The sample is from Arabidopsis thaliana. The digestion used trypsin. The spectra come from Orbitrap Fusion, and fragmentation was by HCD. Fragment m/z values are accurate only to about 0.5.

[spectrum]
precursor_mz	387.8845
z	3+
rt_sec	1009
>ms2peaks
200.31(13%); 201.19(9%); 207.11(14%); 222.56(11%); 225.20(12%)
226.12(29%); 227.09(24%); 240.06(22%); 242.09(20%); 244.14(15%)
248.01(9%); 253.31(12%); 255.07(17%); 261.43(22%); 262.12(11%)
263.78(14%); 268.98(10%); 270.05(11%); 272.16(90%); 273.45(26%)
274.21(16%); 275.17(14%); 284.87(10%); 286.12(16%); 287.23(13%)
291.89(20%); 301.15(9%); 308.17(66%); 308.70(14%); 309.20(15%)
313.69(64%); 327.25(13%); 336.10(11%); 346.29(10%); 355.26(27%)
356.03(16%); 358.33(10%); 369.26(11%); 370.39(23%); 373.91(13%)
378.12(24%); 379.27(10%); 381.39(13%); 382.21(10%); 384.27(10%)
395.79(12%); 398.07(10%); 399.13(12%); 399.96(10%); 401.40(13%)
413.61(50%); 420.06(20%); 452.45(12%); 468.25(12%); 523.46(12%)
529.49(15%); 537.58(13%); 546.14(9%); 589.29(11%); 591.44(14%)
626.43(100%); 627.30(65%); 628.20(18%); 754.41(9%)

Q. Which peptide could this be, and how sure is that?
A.
1. (-17.03)-QGAPAKPKEPR	probable

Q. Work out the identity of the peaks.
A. {"272.16": "y2+", "401.40": "y3+", "529.49": "y4+", "626.43": "y5+", "313.69": "y5++", "754.41": "y6+", "413.61": "y7++", "240.06": "b3+", "381.39": "b8++", "308.17": "y8+++ or b7-H2O++"}